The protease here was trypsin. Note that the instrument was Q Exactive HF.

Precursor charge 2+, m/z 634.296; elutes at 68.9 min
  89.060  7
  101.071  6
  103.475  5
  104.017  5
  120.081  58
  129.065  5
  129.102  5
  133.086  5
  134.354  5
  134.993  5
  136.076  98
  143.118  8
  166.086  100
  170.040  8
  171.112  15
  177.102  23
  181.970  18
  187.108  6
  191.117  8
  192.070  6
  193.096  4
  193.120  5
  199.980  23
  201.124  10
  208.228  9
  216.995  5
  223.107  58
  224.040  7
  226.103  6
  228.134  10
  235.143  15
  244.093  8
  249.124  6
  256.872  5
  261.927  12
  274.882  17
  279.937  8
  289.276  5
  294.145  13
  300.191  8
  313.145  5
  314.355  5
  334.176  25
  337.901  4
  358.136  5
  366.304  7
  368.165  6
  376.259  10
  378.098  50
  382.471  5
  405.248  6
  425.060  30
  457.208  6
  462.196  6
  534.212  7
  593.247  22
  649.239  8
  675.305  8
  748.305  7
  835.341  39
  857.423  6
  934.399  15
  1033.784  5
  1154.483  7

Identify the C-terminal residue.
Aspartate, D.

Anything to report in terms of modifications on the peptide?
No modifications to list.

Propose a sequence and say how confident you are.
LGYVSVDRDED, confident

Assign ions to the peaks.
y4 = 534.212 | y5 = 649.239 | y6 = 748.305 | y7 = 835.341 | y8 = 934.399 | y10 = 1154.483 | b2 = 171.112 | b3 = 334.176 | a2 = 143.118 | imm. Y = 136.076

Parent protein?
Porin (DFE_1517, A0A2Z6AYH9), residues 407 to 417.

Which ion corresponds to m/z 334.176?
The ion b3 accounts for m/z 334.176: the first 3 residues (LGY), charge 1+.

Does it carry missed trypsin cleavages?
Yes; the enzyme missed 1, after R8.